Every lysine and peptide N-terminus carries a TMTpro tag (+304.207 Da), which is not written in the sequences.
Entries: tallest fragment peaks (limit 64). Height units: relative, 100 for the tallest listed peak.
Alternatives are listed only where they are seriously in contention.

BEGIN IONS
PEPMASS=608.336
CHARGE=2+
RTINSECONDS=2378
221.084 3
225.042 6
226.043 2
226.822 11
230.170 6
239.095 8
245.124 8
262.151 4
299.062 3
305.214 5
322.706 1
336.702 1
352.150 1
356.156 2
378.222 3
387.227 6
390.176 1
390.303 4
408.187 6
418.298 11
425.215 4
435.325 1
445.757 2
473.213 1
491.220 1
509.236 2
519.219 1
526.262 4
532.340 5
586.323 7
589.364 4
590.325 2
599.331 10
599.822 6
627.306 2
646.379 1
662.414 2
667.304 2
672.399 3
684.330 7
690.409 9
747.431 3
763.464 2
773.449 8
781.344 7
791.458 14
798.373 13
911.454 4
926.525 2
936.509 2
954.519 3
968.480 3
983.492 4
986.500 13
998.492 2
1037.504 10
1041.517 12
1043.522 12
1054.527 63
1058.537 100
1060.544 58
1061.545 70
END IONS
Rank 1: LNGTTYSR 99%
Modified residues: only the fixed ones
Elemental formula: C46[13C]7H87N13[15N]2O17
Calculated monoisotopic mass: 1214.6580 Da
Intensity explained: 26%
Bonds covered: 6 of 7
Protein: Large ribosomal subunit protein bL20 (rplT, Q6MMK3)
Protein's organism: Bdellovibrio bacteriovorus
Neutral mass: 1214.657 Da
Matched peaks: y2 +SR at 262.151, y3 +Y at 425.215, y4 +T at 526.262, y5 +T at 627.306, y6 +G at 684.330, y7 +N at 798.373, b1 +L at 418.298, b2 +N at 532.340, b3 +G at 589.364, b4 +T at 690.409, b5 +T at 791.458, b6 +Y at 954.519, y2-NH3 at 245.124, y3-NH3 at 408.187, y4-NH3 at 509.236, y6-NH3 at 667.304, y7-NH3 at 781.344, b4-H2O at 672.399, b5-H2O at 773.449, b6-H2O at 936.509, a1 at 390.303, a4 at 662.414, a5 at 763.464, a6 at 926.525, p-H2O²⁺ at 599.331, p-NH3²⁺ at 599.822, int(TYS) at 352.150, cleaved tag at 305.214

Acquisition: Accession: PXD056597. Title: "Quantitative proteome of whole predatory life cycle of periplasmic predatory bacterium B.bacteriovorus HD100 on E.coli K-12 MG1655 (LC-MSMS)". The sample analysed here came from Bdellovibrio bacteriovorus HD100. Recorded for this sample: strain: HD100 and K-12 MG1655; material: cell pellet; genotype: wild type; medium: Ca/HEPES buffer. Proteolysis was carried out with trypsin. Instrument = Orbitrap Fusion Lumos.